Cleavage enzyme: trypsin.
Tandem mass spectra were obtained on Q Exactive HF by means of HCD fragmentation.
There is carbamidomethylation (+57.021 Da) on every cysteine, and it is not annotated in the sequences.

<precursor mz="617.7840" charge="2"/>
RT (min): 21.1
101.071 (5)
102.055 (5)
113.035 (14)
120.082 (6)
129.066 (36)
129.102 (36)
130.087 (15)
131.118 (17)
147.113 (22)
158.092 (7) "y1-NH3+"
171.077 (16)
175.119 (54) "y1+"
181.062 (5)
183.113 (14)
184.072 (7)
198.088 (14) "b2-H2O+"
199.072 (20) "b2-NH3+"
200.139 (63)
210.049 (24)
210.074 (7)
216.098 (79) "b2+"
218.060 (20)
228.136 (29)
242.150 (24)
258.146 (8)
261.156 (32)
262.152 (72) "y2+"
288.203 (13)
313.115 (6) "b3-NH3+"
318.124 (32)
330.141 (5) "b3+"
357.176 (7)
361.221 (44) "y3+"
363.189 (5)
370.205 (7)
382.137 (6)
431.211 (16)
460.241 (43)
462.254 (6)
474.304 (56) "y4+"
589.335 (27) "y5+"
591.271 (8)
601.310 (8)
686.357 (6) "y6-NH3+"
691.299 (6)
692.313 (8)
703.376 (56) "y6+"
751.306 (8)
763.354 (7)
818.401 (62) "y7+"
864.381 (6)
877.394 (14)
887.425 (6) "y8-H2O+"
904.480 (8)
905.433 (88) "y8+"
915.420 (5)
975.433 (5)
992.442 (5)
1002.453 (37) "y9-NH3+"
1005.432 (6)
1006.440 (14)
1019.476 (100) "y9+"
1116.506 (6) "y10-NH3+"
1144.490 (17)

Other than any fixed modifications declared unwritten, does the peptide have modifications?
No modifications to list.

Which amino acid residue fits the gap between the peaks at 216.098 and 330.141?
Difference 114.043, in line with asparagine (N) (residue mass 114.043).

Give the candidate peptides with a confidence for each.
TNNSDNDLVSR
Posterior probability: 0.99
Other contenders: none found

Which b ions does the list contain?
b2 and b3.

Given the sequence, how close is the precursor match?
The calculated value is m/z 617.7866, and the resulting error is -4.1 ppm.

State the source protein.
Uncharacterized protein (CD630_27520, Q183I7), residues 195 to 205.